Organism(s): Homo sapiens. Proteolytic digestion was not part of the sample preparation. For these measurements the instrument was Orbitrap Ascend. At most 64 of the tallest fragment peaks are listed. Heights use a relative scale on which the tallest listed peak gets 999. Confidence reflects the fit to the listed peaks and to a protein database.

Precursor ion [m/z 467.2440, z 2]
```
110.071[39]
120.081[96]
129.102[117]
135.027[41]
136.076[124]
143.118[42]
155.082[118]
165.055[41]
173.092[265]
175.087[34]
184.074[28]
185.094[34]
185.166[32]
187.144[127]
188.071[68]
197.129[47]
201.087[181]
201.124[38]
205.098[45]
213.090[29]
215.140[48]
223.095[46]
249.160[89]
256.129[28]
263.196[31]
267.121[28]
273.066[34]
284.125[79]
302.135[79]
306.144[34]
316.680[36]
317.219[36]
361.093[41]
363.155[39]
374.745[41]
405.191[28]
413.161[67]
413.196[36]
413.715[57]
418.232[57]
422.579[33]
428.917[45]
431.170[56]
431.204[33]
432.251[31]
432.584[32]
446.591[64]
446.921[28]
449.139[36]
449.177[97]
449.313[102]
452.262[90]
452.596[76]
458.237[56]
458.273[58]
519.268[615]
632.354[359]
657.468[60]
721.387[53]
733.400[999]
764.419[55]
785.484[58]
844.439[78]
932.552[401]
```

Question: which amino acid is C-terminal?
W = tryptophan.

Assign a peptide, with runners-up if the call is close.
AETLGRTW
ID confidence: almost certain

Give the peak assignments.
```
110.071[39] none
120.081[96] none
129.102[117] none
135.027[41] none
136.076[124] none
143.118[42] none
155.082[118] none
165.055[41] none
173.092[265] a2
175.087[34] none
184.074[28] none
185.094[34] none
185.166[32] none
187.144[127] TL-CO internal
188.071[68] none
197.129[47] TL-H2O internal
201.087[181] b2
201.124[38] none
205.098[45] y1
213.090[29] none
215.140[48] TL internal
223.095[46] none
249.160[89] none
256.129[28] none
263.196[31] none
267.121[28] none
273.066[34] none
284.125[79] b3-H2O
302.135[79] b3
306.144[34] y2
316.680[36] y5(2+)
317.219[36] none
361.093[41] none
363.155[39] none
374.745[41] none
405.191[28] none
413.161[67] none
413.196[36] none
413.715[57] none
418.232[57] none
422.579[33] none
428.917[45] none
431.170[56] none
431.204[33] none
432.251[31] none
432.584[32] none
446.591[64] none
446.921[28] none
449.139[36] none
449.177[97] none
449.313[102] none
452.262[90] none
452.596[76] none
458.237[56] precursor-H2O(2+)
458.273[58] none
519.268[615] y4
632.354[359] y5
657.468[60] none
721.387[53] none
733.400[999] y6
764.419[55] none
785.484[58] none
844.439[78] y7-H2O
932.552[401] none
```